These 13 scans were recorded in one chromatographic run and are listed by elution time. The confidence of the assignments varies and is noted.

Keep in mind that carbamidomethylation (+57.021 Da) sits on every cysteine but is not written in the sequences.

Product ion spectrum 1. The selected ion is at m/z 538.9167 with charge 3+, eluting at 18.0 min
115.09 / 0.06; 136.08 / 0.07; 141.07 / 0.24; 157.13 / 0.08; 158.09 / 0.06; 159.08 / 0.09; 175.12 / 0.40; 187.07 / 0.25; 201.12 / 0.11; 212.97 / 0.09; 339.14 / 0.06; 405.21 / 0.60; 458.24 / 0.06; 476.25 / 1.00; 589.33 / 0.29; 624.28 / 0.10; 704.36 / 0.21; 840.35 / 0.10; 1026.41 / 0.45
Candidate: ADNSHVTDADLATER (prob. 99%)
PTMs: none; Calculated monoisotopic mass: 1613.7281 Da; Matched intensity: 88%; Backbone bonds with an ion: 8 of 14; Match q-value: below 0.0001; Observed mass: 1613.728 Da; Order not fixed by the main ion series: A1-D2, N3-V6, T7-D8, T13-E14
Fragment matches: [(476.25, "y4+"), (405.21, "y3+"), (1026.41, "b10+"), (175.12, "y1+"), (589.33, "y5+"), (187.07, "b2+"), (704.36, "y6+"), (201.12, "VT internal"), (624.28, "b6+"), (840.35, "b8+"), (159.08, "a2+"), (339.14, "NSH internal"), (458.24, "y4-H2O+"), (158.09, "y1-NH3+")]

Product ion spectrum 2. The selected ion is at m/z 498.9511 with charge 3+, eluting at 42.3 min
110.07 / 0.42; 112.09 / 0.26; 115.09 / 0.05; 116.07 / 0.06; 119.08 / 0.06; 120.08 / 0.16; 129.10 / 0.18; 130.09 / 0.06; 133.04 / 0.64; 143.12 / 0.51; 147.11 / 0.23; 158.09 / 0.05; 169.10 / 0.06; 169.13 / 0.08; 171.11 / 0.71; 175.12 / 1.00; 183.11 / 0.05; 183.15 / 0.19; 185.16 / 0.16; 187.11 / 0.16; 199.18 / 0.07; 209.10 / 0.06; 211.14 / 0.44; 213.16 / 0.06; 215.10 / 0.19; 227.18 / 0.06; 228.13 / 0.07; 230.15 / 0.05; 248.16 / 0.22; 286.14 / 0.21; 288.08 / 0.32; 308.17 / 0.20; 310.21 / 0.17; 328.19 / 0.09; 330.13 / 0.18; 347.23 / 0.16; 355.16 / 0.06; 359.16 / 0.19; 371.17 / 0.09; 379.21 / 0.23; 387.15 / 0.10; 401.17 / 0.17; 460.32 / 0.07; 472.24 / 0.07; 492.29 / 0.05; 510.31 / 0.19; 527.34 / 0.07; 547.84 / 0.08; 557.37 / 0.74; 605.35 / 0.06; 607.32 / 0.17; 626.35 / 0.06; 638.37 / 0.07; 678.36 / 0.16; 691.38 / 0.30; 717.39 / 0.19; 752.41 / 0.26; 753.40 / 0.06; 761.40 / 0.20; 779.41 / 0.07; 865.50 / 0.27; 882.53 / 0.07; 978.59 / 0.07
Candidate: LGDDVLLNQPVRR (prob. 99%)
PTMs: none; Calculated monoisotopic mass: 1493.8314 Da; Matched intensity: 43%; Backbone bonds with an ion: 7 of 12; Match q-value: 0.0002; Observed mass: 1493.831 Da; Order not fixed by the main ion series: V5-L6, L7-Q9, P10-R12
Fragment matches: [(175.12, "y1+"), (171.11, "b2+"), (143.12, "a2+"), (288.08, "GDD internal"), (691.38, "y12++"), (865.50, "y7-NH3+"), (752.41, "y6-NH3+"), (112.09, "Imm-R-NH3"), (286.14, "b3+"), (510.31, "y4-NH3+"), (330.13, "DDV internal"), (401.17, "b4+"), (387.15, "GDDV internal"), (328.19, "DVL internal"), (547.84, "y9++"), (638.37, "y5-NH3+"), (978.59, "y8-NH3+"), (527.34, "y4+"), (882.53, "y7+"), (605.35, "y10++"), (158.09, "y1-NH3+")]
Probably mixed in: GLHAIDATCPLVTK/3 at m/z 499.27, with y1+ 147.11, y2+ 248.16, b3+ 308.17, y3+ 347.23, b4+ 379.21, y4+ 460.32, b5+ 492.29, y5+ 557.37, b6+ 607.32, b7+ 678.36, y6+ 717.39

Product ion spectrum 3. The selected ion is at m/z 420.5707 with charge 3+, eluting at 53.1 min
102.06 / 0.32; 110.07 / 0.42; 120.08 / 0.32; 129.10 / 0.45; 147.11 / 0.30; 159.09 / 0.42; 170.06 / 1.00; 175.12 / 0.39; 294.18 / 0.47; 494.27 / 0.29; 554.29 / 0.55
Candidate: KAGPEAVLAEFK (prob. 90%)
PTMs: none; Calculated monoisotopic mass: 1258.6921 Da; Matched intensity: 55%; Backbone bonds with an ion: 4 of 11; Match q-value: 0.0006; Observed mass: 1258.690 Da; Order not fixed by the main ion series: K1-A6, V7-L8, A9-E10
Fragment matches: [(554.29, "b6+"), (294.18, "y2+"), (129.10, "y1-H2O+"), (102.06, "Imm-E"), (120.08, "b3-H2O++"), (147.11, "y1+"), (494.27, "y4+")]

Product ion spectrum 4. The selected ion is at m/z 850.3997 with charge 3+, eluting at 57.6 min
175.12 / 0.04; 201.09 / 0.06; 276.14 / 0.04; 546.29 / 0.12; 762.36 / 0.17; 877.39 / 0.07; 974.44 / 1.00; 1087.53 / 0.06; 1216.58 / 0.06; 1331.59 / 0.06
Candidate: EAFQLHQLNHDEIPDTDEELR (prob. 90%)
PTMs: none; Calculated monoisotopic mass: 2548.1830 Da; Matched intensity: 100%; Backbone bonds with an ion: 9 of 20; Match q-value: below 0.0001; Observed mass: 2548.177 Da; Order not fixed by the main ion series: E1-A2, F3-H10, T16-D17, E18-L20
Fragment matches: [(974.44, "y8+"), (762.36, "y6+"), (546.29, "y4+"), (877.39, "y7+"), (1087.53, "y9+"), (1331.59, "y11+"), (1216.58, "y10+"), (201.09, "b2+"), (175.12, "y1+"), (276.14, "FQ internal")]

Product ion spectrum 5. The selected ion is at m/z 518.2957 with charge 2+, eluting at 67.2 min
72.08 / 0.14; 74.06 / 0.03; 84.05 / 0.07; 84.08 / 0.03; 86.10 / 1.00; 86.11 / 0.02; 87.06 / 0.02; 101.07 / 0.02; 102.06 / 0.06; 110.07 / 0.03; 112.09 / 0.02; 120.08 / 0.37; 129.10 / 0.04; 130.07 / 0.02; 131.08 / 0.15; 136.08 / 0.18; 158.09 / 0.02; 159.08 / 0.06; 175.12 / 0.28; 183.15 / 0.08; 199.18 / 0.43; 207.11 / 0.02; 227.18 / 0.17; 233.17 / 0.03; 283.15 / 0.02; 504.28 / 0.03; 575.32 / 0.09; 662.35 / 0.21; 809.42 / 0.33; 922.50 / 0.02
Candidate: LLFSATLDR (prob. 99%)
PTMs: none; Calculated monoisotopic mass: 1034.5760 Da; Matched intensity: 81%; Backbone bonds with an ion: 6 of 8; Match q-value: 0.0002; Observed mass: 1034.577 Da; Order not fixed by the main ion series: T6-D8
Fragment matches: [(86.10, "Imm-L/I"), (199.18, "a2+"), (120.08, "Imm-F"), (809.42, "y7+"), (175.12, "y1+"), (662.35, "y6+"), (227.18, "b2+"), (131.08, "SA-CO internal"), (575.32, "y5+"), (159.08, "SA internal"), (504.28, "y4+"), (74.06, "Imm-T"), (922.50, "y8+"), (112.09, "Imm-R-NH3"), (158.09, "y1-NH3+")]

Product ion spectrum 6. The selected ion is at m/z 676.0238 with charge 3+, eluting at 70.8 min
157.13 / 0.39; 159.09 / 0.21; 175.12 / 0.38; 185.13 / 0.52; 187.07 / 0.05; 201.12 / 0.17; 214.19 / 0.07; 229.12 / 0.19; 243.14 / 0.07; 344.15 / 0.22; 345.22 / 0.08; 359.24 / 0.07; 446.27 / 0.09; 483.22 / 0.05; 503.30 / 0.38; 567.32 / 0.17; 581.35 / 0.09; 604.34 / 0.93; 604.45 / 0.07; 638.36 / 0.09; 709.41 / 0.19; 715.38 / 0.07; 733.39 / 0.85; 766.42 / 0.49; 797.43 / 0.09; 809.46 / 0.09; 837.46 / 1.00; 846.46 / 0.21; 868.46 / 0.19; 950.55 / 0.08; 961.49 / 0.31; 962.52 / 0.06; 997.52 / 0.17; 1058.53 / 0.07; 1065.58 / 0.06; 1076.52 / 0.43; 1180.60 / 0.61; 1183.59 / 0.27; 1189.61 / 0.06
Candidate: RPLAEAAGALDDLETGSALR (prob. 99%)
PTMs: none; Calculated monoisotopic mass: 2025.0491 Da; Matched intensity: 76%; Backbone bonds with an ion: 14 of 19; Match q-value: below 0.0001; Observed mass: 2025.050 Da; Order not fixed by the main ion series: R1-E5, A18-L19
Fragment matches: [(837.46, "b9+"), (604.34, "y6+"), (733.39, "y7+"), (1180.60, "b12+"), (766.42, "b8+"), (1076.52, "y10+"), (503.30, "y5+"), (175.12, "y1+"), (961.49, "y9+"), (344.15, "LDD internal"), (846.46, "y8+"), (229.12, "LD internal"), (709.41, "b7+"), (201.12, "LD-CO internal"), (567.32, "b5+"), (809.46, "a9+"), (638.36, "b6+"), (446.27, "y4+"), (950.55, "b10+"), (243.14, "LE internal"), (1058.53, "y10-H2O+"), (359.24, "y3+"), (715.38, "y7-H2O+"), (1189.61, "y11+"), (1065.58, "b11+")]
Probably mixed in: IAIGGM[Oxidation]GEVWEATDHVIGR/3 at m/z 676.34, with b2+ 185.13, y3+ 345.22, y5+ 581.35, y7+ 797.43, y8+ 868.46, y10+ 1183.59

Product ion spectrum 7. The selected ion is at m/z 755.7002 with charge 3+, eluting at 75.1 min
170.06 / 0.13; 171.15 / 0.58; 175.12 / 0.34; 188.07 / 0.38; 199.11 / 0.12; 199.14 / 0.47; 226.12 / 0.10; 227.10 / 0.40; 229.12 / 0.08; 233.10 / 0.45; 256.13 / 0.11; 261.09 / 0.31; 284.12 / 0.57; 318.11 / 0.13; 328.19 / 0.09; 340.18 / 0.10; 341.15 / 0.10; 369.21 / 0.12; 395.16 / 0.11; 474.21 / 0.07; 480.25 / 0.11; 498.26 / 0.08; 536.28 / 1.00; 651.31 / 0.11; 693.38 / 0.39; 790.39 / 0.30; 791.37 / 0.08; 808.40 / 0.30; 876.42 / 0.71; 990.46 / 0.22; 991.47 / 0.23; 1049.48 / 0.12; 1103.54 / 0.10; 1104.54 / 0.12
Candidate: VVEYGTADDVILNPQDPYTR (prob. 90%)
PTMs: none; Calculated monoisotopic mass: 2264.0961 Da; Matched intensity: 50%; Backbone bonds with an ion: 9 of 19; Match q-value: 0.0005; Observed mass: 2264.079 Da; Order not fixed by the main ion series: Y4-V10, P14-Q15, P17-T19
Fragment matches: [(536.28, "y4+"), (876.42, "y7+"), (171.15, "a2+"), (199.14, "b2+"), (175.12, "y1+"), (991.47, "y8+ M+1"), (990.46, "y8+"), (1049.48, "b10+"), (1104.54, "y9+ M+1"), (651.31, "y5+"), (226.12, "PQ internal"), (1103.54, "y9+"), (341.15, "PQD internal"), (328.19, "b3+"), (229.12, "VE internal")]

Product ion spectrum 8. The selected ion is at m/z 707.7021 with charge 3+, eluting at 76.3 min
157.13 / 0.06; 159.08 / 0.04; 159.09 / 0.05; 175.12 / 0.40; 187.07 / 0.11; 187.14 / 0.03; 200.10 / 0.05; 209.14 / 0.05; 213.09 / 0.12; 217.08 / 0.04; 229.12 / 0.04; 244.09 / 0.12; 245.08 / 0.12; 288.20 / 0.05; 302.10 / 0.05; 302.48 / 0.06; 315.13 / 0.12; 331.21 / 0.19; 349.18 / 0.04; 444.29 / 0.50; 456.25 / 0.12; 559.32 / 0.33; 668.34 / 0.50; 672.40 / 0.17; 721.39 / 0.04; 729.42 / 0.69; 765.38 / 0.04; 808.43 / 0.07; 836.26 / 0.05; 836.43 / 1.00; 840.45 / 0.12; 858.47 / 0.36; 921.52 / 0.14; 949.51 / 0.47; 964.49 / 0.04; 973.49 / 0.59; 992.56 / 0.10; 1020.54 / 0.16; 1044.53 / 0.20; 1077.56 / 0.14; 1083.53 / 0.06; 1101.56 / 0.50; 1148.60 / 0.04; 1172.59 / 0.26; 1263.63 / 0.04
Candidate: DALRPDPALAGADEGLDLGVR (prob. 99%)
PTMs: none; Calculated monoisotopic mass: 2120.0862 Da; Matched intensity: 94%; Backbone bonds with an ion: 15 of 20; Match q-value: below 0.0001; Observed mass: 2120.084 Da; Order not fixed by the main ion series: D1-A2, L3-R4, P5-D6, P7-A8, G19-V20
Fragment matches: [(836.43, "b8+"), (729.42, "y7+"), (973.49, "y9+"), (1101.56, "y11+"), (668.34, "b6+"), (444.29, "y4+"), (949.51, "b9+"), (175.12, "y1+"), (858.47, "y8+"), (559.32, "y5+"), (1172.59, "y12+"), (1044.53, "y10+"), (331.21, "y3+"), (672.40, "y6+"), (1020.54, "b10+"), (1077.56, "b11+"), (921.52, "a9+"), (840.45, "y8-H2O+"), (456.25, "b4+"), (315.13, "AGAD internal"), (245.08, "DE internal"), (244.09, "GAD internal"), (213.09, "PD internal"), (187.07, "b2+"), (992.56, "a10+"), (808.43, "a8+"), (1083.53, "y11-H2O+"), (302.10, "DEG internal"), (200.10, "AGA internal"), (159.08, "a2+"), (1148.60, "b12+"), (217.08, "DE-CO internal"), (229.12, "LD internal"), (1263.63, "b13+")]

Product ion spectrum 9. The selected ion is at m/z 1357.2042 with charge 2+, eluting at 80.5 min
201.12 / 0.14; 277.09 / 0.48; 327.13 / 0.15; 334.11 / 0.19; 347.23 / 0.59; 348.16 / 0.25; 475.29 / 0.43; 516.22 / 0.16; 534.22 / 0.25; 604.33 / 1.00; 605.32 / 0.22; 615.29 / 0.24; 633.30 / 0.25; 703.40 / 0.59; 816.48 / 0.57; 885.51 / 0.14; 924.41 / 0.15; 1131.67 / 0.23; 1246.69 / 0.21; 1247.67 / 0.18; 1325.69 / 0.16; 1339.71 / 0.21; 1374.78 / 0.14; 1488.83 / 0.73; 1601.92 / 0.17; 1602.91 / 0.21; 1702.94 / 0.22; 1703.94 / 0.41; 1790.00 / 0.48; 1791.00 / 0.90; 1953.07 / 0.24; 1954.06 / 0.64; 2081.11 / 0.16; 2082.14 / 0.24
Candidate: SIM[Oxidation]EGVQYSTINKDTTLLVEQSIK (prob. 99%)
PTMs: oxidation on M3; Calculated monoisotopic mass: 2712.3892 Da; Matched intensity: 81%; Backbone bonds with an ion: 17 of 23; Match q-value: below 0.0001; Observed mass: 2712.394 Da; Order not fixed by the main ion series: S1-I2, E4-G5, T15-L17, S22-K24
Fragment matches: [(604.33, "y5+"), (1791.00, "y16+ M+1"), (1488.83, "y13+"), (347.23, "y3+"), (703.40, "y6+"), (816.48, "y7+"), (1790.00, "y16+"), (277.09, "M[Oxidation]E internal"), (475.29, "y4+"), (1703.94, "y15+ M+1"), (534.22, "b5+"), (633.30, "b6+"), (348.16, "b3+"), (1953.07, "y17+"), (615.29, "b6-H2O+"), (1131.67, "y10+"), (1702.94, "y15+"), (1246.69, "y11+"), (334.11, "M[Oxidation]EG internal"), (1601.92, "y14+"), (516.22, "b5-H2O+"), (2081.11, "y18+"), (924.41, "b8+"), (201.12, "b2+"), (1374.78, "y12+")]

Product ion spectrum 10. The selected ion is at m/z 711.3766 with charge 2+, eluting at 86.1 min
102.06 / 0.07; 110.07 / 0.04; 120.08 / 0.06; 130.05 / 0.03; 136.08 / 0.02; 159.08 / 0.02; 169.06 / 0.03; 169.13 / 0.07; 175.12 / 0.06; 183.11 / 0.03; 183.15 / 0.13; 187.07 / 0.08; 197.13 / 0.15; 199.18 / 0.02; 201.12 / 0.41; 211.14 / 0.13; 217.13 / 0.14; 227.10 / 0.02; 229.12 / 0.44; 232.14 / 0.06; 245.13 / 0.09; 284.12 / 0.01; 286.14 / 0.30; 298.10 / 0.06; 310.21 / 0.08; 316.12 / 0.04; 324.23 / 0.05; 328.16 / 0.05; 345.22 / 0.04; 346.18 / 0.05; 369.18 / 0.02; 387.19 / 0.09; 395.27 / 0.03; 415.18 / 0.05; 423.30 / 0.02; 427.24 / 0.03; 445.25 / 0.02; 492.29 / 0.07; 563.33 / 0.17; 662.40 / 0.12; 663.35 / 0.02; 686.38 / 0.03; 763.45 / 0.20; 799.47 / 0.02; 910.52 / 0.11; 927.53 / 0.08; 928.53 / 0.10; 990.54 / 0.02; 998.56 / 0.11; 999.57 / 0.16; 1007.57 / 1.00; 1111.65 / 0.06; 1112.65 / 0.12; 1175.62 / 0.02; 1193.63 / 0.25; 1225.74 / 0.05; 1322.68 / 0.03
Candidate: VEGEPFTVAFIGR (prob. 99%)
PTMs: none; Calculated monoisotopic mass: 1420.7351 Da; Matched intensity: 72%; Backbone bonds with an ion: 12 of 12; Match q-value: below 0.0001; Observed mass: 1420.739 Da; Order not fixed by the main ion series: none
Fragment matches: [(1007.57, "y9+"), (229.12, "b2+"), (201.12, "a2+"), (286.14, "b3+"), (1193.63, "y11+"), (763.45, "y7+"), (563.33, "y5+"), (217.13, "PF-CO internal"), (662.40, "y6+"), (910.52, "y8+"), (245.13, "PF internal"), (387.19, "a4+"), (187.07, "EG internal"), (492.29, "y4+"), (102.06, "Imm-E"), (298.10, "EGE-H2O internal"), (175.12, "y1+"), (232.14, "y2+"), (120.08, "Imm-F"), (415.18, "b4+"), (346.18, "PFT internal"), (328.16, "PFT-H2O internal"), (316.12, "EGE internal"), (345.22, "y3+"), (1322.68, "y12+"), (169.06, "EG-H2O internal"), (663.35, "PFTVAF internal"), (990.54, "y9-NH3+"), (445.25, "PFTV internal"), (1175.62, "y11-H2O+"), (159.08, "EG-CO internal"), (227.10, "EP internal"), (284.12, "GEP internal")]
Probably mixed in: VPIIAGAIELTAPR/2 at m/z 710.93, with b2+ 197.13, b3+ 310.21, b4+ 423.30, y6+ 686.38, y7+ 799.47, y9+ 927.53, y10+ 998.56, y11+ 1111.65

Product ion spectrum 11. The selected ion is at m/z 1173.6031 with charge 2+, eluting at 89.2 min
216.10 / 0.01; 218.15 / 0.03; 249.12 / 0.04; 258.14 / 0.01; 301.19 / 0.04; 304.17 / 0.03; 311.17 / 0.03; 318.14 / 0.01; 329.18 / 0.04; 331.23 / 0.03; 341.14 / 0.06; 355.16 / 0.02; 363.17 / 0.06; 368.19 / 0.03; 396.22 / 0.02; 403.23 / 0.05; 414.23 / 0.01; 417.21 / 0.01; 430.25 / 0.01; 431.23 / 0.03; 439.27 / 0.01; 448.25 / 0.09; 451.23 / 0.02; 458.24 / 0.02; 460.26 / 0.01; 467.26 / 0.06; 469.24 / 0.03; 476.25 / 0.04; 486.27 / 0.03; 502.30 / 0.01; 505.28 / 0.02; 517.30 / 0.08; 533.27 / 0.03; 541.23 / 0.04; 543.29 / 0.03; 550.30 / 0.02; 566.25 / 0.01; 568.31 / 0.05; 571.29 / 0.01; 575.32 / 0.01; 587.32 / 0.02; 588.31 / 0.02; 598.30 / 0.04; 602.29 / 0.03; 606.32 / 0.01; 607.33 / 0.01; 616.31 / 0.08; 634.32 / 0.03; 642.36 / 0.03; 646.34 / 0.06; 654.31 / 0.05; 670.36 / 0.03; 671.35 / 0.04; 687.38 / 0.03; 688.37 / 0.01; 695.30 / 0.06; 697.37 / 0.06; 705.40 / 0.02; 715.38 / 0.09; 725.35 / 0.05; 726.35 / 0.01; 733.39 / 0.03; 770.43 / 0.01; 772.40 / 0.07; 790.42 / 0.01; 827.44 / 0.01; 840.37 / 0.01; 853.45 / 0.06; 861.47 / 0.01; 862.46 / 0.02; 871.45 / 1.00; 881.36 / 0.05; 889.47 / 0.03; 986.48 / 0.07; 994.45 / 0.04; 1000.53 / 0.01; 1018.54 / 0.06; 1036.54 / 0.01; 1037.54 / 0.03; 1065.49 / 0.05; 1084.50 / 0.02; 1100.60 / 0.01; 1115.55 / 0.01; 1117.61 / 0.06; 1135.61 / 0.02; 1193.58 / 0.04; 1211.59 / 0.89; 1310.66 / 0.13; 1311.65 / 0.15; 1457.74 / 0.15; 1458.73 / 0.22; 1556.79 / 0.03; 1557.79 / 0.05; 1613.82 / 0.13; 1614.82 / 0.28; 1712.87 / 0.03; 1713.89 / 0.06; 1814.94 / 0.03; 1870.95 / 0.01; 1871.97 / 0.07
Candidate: FTGGIGTVGVFVPQDPGAEGELAK (prob. 99%)
PTMs: none; Calculated monoisotopic mass: 2345.1903 Da; Matched intensity: 68%; Backbone bonds with an ion: 16 of 23; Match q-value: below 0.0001; Observed mass: 2345.192 Da; Order not fixed by the main ion series: F1-T2, P13-Q14, P16-A18, G20-E21, A23-K24
Fragment matches: [(871.45, "y9+"), (1211.59, "y12+"), (1458.73, "b15-NH3+"), (1457.74, "y14+"), (1613.82, "y16+"), (1310.66, "y13+"), (715.38, "b8-H2O+"), (448.25, "a5+"), (616.31, "b7-H2O+"), (517.30, "y5+"), (986.48, "y10+"), (772.40, "b9-H2O+"), (1018.54, "b11-H2O+"), (853.45, "y9-H2O+"), (363.17, "b4+"), (1117.61, "b12-H2O+"), (341.14, "PQD internal"), (646.34, "y6+"), (1557.79, "y15+ M+1"), (403.23, "VGVF internal"), (1193.58, "y12-H2O+"), (541.23, "PGAEGE internal"), (249.12, "b2+"), (476.25, "b5+"), (329.18, "TGGI internal"), (1556.79, "y15+"), (218.15, "y2+"), (533.27, "b6+"), (733.39, "b8+"), (331.23, "y3+"), (634.32, "b7+"), (1712.87, "y17+"), (304.17, "GVF internal"), (889.47, "b10+"), (705.40, "a8+"), (458.24, "b5-H2O+"), (505.28, "a6+"), (355.16, "PGAE internal"), (1135.61, "b12+"), (1870.95, "y19+"), (1036.54, "b11+"), (566.25, "PQDPGA internal"), (790.42, "b9+"), (216.10, "TGG internal"), (258.14, "GTV internal"), (606.32, "a7+")]

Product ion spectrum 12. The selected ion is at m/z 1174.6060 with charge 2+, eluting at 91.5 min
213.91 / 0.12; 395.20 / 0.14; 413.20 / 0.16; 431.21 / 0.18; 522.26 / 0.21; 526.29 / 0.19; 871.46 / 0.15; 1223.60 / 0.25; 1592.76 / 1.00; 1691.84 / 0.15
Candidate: EISTIIVPNGTPGFTVEAPYDK (prob. 60%)
Observed mass: 2347.197 Da
Fragment matches: [(1592.76, "y15+"), (1223.60, "y11+"), (522.26, "y4+"), (526.29, "b5-H2O+"), (431.21, "b4+"), (413.20, "b4-H2O+"), (1691.84, "y16+")]

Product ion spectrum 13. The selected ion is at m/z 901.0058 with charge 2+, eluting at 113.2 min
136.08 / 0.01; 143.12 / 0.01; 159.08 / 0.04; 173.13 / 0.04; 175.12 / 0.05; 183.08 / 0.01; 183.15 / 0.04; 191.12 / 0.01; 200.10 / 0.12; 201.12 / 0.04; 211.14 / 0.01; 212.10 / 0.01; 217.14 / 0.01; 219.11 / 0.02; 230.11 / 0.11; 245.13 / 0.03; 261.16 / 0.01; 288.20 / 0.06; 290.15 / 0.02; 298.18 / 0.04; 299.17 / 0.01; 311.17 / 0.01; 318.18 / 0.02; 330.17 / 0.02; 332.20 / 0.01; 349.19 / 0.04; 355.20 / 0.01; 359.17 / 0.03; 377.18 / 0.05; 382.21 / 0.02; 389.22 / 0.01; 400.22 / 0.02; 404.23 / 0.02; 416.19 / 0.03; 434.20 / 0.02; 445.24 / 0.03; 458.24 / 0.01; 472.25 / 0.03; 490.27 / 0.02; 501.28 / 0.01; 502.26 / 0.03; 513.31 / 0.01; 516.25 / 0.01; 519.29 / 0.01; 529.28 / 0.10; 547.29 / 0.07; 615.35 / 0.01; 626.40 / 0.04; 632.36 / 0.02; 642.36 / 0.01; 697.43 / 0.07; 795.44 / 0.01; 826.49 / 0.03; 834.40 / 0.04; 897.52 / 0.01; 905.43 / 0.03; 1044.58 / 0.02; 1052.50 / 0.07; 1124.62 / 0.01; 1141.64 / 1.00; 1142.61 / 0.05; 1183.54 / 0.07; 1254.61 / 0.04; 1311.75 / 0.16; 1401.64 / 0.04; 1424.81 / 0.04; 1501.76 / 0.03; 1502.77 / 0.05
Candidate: SAAFLGIPFAEAPIGALR (prob. 99%)
PTMs: none; Calculated monoisotopic mass: 1799.9934 Da; Matched intensity: 67%; Backbone bonds with an ion: 13 of 17; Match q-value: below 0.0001; Observed mass: 1799.997 Da; Order not fixed by the main ion series: S1-A2, P13-A16
Fragment matches: [(1141.64, "y11+"), (1311.75, "y13+"), (230.11, "b3+"), (529.28, "b6-H2O+"), (547.29, "b6+"), (697.43, "y7+"), (288.20, "y2+"), (377.18, "b4+"), (175.12, "y1+"), (626.40, "y6+"), (159.08, "b2+"), (349.19, "a4+"), (183.15, "IP-CO internal"), (472.25, "b5-H2O+"), (359.17, "b4-H2O+"), (826.49, "y8+"), (245.13, "PF internal"), (290.15, "AAF internal"), (318.18, "FLG internal"), (219.11, "AF internal"), (490.27, "b5+"), (1044.58, "y10+"), (897.52, "y9+"), (642.36, "b7-H2O+"), (519.29, "a6+"), (332.20, "AFL internal"), (217.14, "PF-CO internal"), (191.12, "AF-CO internal"), (389.22, "AFLG internal"), (212.10, "b3-H2O+"), (261.16, "FL internal"), (1124.62, "y11-NH3+"), (211.14, "IP internal")]

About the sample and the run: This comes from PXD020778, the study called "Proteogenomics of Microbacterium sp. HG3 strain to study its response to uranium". The biological material was derived from Microbacterium sp. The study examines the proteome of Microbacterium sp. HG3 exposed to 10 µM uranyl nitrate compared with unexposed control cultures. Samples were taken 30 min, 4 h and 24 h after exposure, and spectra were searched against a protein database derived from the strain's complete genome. Sample details: strain: HG3. Proteolysis was carried out with trypsin. Note that the instrument was Q Exactive HF.